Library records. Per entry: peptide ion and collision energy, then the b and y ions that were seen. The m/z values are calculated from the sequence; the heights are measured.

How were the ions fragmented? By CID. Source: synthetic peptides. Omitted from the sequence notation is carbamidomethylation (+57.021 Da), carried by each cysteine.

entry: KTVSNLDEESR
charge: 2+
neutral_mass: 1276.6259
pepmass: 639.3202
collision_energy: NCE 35
productMz: [230.150,262.151,329.218,391.194,416.250,431.699,444.227,475.215,520.236,524.749,530.293,575.273,635.263,643.377,748.347,758.404,862.390,887.447,949.422,1016.490,1048.491,1103.521,1149.538]
RelativeIntensity: [5,61,8,20,5,1,1,1,81,1,7,3,9,1,34,51,26,10,94,54,84,4,100]
ann: ["b2","y2","b3","y3","b4","y7(2+)","b8(2+)","y8(2+)","y4","y9(2+)","b5","y10(2+)","y5","b6","y6","b7","y7","b8","y8","b9","y9","b10","y10"]

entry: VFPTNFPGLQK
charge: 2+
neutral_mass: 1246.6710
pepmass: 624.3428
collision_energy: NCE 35
productMz: [247.144,275.171,344.197,345.203,388.255,402.224,445.245,445.277,452.748,501.274,542.330,559.287,574.809,689.398,706.356,803.409,803.441,860.430,904.489,973.514,1001.541,1101.573,1148.610]
RelativeIntensity: [2,1,1,1,1,1,1,1,1,100,3,1,2,2,2,1,1,1,1,1,12,1,1]
ann: ["b2","y2","b3","y6(2+)","y3","y7(2+)","b4","y4","y8(2+)","y9(2+)","y5","b5","y10(2+)","y6","b6","b7","y7","b8","y8","b9","y9","b10","y10"]

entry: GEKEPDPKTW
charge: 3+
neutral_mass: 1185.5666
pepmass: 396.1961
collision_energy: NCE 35
productMz: [158.087,187.071,205.097,222.608,266.150,271.134,306.145,315.166,323.663,328.648,372.190,434.240,441.222,444.209,491.746,500.759,531.293,541.262,565.280,646.320,656.289,743.372,753.341,872.415,881.436]
RelativeIntensity: [1,20,2,1,45,3,2,3,1,100,9,2,1,11,8,70,95,1,1,1,12,1,1,1,1]
ann: ["b3(2+)","b2","y1","b4(2+)","y4(2+)","b5(2+)","y2","b3","y5(2+)","b6(2+)","y6(2+)","y3","b8(2+)","b4","b9(2+)","y8(2+)","y4","b5","y9(2+)","y5","b6","y6","b7","y7","b8"]

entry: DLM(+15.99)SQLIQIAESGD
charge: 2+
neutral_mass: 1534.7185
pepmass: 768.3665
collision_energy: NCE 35
productMz: [278.098,376.154,407.141,463.186,478.178,591.244,591.262,704.328,719.321,817.412,832.405,945.471,945.489,1058.555,1073.547,1129.592,1160.579,1258.635,1307.615,1345.667,1402.688]
RelativeIntensity: [9,2,7,3,33,36,36,29,100,70,28,36,36,44,3,16,3,16,3,1,1]
ann: ["y3","b3","y4","b4","y5","b5","y6","b6","y7","b7","y8","b8","y9","b9","y10","b10","y11","b11","y12","b12","b13"]